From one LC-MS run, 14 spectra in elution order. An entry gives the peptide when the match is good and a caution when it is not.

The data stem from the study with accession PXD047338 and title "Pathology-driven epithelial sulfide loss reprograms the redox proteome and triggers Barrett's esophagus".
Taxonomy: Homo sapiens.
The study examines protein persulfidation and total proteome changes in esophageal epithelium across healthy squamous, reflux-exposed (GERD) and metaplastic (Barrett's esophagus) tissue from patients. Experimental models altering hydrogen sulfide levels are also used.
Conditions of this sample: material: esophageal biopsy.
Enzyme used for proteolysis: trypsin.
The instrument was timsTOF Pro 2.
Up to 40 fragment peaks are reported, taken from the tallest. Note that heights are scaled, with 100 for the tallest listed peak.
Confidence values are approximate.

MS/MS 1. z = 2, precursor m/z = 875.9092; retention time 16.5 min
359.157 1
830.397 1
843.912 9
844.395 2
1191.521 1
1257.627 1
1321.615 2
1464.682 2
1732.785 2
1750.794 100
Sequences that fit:
- SAEAAAEATKNM[+15.9949]EAGAGR (confidence 0.60)
Precursor neutral mass: 1749.804 Da
Fragment annotation: 1321.615 = y13, 359.157 = b4, 1191.521 = b12, 1750.794 = precursor

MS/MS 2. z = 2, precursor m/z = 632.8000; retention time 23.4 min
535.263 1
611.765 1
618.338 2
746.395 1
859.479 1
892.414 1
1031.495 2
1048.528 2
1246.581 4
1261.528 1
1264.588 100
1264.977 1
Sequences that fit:
- SEREEVSSWR (confidence 0.90)
Modifications: none
Intensity explained: 90%
Precursor neutral mass: 1263.585 Da
Fragment annotation: 535.263 = y4, 892.414 = y7, 1048.528 = y8, 1031.495 = y8-17, 1264.588 = precursor

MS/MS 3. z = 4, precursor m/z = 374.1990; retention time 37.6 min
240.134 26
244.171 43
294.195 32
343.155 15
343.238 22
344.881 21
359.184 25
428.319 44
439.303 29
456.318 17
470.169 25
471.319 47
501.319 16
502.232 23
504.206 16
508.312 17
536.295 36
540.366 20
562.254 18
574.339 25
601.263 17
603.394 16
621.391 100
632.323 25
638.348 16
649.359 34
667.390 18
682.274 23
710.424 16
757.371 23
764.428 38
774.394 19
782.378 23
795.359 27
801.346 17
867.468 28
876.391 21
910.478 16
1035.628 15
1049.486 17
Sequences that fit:
- FKM[+15.9949]PEM[+15.9949]NIKVPK (confidence 0.60)
Precursor neutral mass: 1492.767 Da
Fragment annotation: 343.238 = y3, 536.295 = y9^2

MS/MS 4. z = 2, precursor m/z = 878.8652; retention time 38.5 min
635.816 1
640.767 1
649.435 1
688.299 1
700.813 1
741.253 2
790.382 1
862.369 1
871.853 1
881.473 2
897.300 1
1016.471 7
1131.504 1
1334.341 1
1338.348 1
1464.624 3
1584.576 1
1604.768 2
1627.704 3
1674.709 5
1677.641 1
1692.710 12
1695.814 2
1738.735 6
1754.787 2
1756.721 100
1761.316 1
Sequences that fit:
- EYWM[+15.9949]DPEGEM[+15.9949]KPGR (confidence 0.90)
Modifications: oxidation on M4 and oxidation on M10
Intensity explained: 72%
Precursor neutral mass: 1755.716 Da
Fragment annotation: 790.382 = y7, 1016.471 = y9, 1131.504 = y10, 1464.624 = y12, 1627.704 = y13, 741.253 = b5, 1756.721 = precursor

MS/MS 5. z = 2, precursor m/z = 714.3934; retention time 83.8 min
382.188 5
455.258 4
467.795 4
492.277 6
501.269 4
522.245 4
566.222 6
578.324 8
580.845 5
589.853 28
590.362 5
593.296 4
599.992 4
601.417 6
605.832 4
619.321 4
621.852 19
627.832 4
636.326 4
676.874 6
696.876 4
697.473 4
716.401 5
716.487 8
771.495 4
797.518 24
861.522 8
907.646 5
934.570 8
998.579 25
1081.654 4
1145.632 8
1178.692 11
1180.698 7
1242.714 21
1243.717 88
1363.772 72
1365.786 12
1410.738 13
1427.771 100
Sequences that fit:
- GQPFHM[+15.9949]LLLLSR (confidence 0.90)
Modifications: oxidation on M6
Intensity explained: 43%
Precursor neutral mass: 1426.772 Da
Fragment annotation: 861.522 = y7, 998.579 = y8, 1145.632 = y9, 1242.714 = y10, 621.852 = y10^2, 797.518 = y7-64, 1081.654 = y9-64, 589.853 = y10-64^2, 676.874 = y11-18^2, 1427.771 = precursor

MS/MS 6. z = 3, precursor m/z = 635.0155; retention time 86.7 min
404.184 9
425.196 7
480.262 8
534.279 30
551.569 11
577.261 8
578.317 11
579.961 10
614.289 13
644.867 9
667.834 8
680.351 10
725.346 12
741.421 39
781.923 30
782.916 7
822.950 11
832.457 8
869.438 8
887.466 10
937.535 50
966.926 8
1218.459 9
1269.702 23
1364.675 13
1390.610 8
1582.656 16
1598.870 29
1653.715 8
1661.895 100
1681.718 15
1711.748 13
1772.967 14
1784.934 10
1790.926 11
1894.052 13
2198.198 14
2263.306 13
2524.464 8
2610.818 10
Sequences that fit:
- LQVVLEHM[+15.9949]PVGPDAILR (confidence 0.90)
Modifications: oxidation on M8
Intensity explained: 42%
Precursor neutral mass: 1902.025 Da
Fragment annotation: 741.421 = y7, 937.535 = y9, 781.923 = y14^2, 1661.895 = y15, 534.279 = y10-17^2, 822.950 = y15-17^2, 1772.967 = y16-17

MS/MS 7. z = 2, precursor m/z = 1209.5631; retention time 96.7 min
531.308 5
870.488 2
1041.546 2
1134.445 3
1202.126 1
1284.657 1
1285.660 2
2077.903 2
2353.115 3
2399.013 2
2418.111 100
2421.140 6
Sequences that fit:
- M[+15.9949]GDEGGESELLGEDLPLEPSVTK (confidence 0.60)
Precursor neutral mass: 2417.112 Da
Fragment annotation: 531.308 = y5, 870.488 = y8, 1284.657 = y12, 1134.445 = b11, 2418.111 = precursor, 1285.660 = y12 isotope

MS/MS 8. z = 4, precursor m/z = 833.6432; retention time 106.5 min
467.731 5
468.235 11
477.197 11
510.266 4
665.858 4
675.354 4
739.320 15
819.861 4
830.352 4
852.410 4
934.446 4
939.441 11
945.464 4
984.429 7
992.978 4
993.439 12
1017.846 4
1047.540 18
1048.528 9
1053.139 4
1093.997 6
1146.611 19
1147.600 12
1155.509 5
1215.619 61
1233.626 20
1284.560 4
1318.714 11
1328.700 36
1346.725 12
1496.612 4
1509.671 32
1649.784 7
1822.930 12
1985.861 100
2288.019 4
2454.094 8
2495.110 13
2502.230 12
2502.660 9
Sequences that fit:
- GHDHVLQFLVSIPSYEPQETDSLSQM[+15.9949]ETK (confidence 0.90)
Modifications: oxidation on M26
Intensity explained: 74%
Precursor neutral mass: 3330.544 Da
Fragment annotation: 739.320 = y6, 852.410 = y7, 939.441 = y8, 1155.509 = y10, 1284.560 = y11, 1509.671 = y13, 819.861 = y14^2, 1985.861 = y17, 993.439 = y17^2, 934.446 = b8, 467.731 = b8^2, 1047.540 = b9, 1146.611 = b10, 1233.626 = b11, 1346.725 = b12, 1822.930 = b16, 984.429 = y17-18^2, 1215.619 = b11-18, 1328.700 = b12-18, 477.197 = internal PSYE

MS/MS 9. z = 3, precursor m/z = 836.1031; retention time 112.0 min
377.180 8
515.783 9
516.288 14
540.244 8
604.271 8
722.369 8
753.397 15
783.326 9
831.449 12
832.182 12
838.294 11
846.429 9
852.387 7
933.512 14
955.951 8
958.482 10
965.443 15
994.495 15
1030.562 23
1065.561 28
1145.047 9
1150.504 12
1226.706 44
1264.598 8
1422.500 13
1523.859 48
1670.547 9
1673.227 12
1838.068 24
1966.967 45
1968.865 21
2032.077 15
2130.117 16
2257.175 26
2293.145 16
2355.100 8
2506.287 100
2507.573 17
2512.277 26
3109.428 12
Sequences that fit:
- TFQYQDSLPSLPVPSLEESLKK (confidence 0.90)
Modifications: none
Intensity explained: 48%
Precursor neutral mass: 2505.287 Da
Fragment annotation: 933.512 = y8, 1030.562 = y9, 515.783 = y9^2, 1226.706 = y11, 1523.859 = y14, 2130.117 = y19, 1065.561 = y19^2, 753.397 = y20^3, 377.180 = b3, 540.244 = b4, 783.326 = b6, 965.443 = b8-18, 1150.504 = b10-17, 2506.287 = precursor

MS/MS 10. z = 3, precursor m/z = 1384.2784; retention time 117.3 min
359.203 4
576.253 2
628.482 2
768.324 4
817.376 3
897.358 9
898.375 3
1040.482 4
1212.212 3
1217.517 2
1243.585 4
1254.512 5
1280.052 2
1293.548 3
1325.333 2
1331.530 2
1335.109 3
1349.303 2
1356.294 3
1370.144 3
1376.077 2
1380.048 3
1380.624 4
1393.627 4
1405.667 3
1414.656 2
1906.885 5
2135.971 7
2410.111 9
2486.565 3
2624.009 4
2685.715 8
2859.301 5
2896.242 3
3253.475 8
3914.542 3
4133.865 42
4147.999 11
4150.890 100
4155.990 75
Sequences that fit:
- M[+15.9949]YTDIQEPM[+15.9949]LSAAQEQFGGNPFASLVSNTSSGEGSQPSR (confidence 0.60)
Precursor neutral mass: 4149.813 Da
Fragment annotation: 359.203 = y3, 817.376 = y8, 1293.548 = y13, 2135.971 = y22, 1370.144 = y27^2, 1405.667 = y28^2, 768.324 = b6, 897.358 = b7

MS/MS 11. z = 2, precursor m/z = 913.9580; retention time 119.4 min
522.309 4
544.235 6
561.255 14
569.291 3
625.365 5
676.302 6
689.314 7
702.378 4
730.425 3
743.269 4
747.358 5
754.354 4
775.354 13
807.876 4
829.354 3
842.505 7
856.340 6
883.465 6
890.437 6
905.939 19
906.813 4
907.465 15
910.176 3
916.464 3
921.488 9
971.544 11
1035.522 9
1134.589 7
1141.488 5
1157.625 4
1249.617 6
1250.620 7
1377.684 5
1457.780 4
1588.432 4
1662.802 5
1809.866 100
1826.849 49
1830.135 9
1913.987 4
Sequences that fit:
- M[+15.9949]FETM[+15.9949]AIEIEQLLAR (confidence 0.90)
Modifications: oxidation on M1 and oxidation on M5
Intensity explained: 7%
Precursor neutral mass: 1825.901 Da
Fragment annotation: 842.505 = y7, 971.544 = y8, 702.378 = y12^2, 743.269 = b6

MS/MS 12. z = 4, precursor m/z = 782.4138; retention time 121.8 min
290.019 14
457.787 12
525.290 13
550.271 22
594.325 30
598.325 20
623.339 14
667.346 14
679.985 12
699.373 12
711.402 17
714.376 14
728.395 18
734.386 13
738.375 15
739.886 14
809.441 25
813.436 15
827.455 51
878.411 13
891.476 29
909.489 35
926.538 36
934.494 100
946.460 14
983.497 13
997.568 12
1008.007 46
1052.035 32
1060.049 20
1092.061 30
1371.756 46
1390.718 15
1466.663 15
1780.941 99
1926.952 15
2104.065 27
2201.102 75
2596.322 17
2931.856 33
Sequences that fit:
- ISALQSAGVVVSM[+15.9949]SPAQLGTTIYKEFEKR (confidence 0.60)
Precursor neutral mass: 3125.626 Da
Fragment annotation: 1780.941 = y15, 594.325 = y15^3, 934.494 = y16^2, 623.339 = y16^3, 1008.007 = y17^2, 2201.102 = y19, 734.386 = y19^3, 728.395 = b8, 827.455 = b9, 926.538 = b10, 598.325 = y9-18^2, 1092.061 = y19-18^2, 2596.322 = y24-18, 809.441 = b9-18, 909.489 = b10-17

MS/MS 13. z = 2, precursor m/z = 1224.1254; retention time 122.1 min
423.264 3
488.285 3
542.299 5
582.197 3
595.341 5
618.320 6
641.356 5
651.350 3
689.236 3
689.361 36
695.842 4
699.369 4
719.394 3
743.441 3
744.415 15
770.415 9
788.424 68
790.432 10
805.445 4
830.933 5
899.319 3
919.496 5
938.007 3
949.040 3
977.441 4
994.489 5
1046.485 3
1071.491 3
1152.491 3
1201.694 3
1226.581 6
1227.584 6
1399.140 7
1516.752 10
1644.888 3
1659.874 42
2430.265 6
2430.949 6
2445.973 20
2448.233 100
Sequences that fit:
- FVATQAAVPPAEELAFTDSLITR (confidence 0.60)
Precursor neutral mass: 2446.236 Da
Fragment annotation: 805.445 = y7, 1659.874 = y15, 618.320 = b6, 689.361 = b7, 788.424 = b8, 770.415 = b8-18

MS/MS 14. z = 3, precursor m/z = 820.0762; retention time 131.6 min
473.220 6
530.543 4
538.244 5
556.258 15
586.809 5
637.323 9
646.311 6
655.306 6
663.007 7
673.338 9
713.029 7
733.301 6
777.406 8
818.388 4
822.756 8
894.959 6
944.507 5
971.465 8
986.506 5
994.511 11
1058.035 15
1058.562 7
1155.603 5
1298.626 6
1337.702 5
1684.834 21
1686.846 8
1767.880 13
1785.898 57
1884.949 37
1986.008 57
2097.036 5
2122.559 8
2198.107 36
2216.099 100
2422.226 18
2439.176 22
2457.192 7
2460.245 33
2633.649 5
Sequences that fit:
- EITETVTNTVTNAITHAAESLDK (confidence 0.90)
Modifications: none
Intensity explained: 65%
Precursor neutral mass: 2457.207 Da
Fragment annotation: 971.465 = y9, 1155.603 = y11, 1684.834 = y16, 1785.898 = y17, 1884.949 = y18, 1986.008 = y19, 1058.035 = y20^2, 2216.099 = y21, 473.220 = b4, 673.338 = b6, 777.406 = y15-17^2, 1767.880 = y17-18, 2097.036 = y20-18, 2198.107 = y21-18, 556.258 = b5-18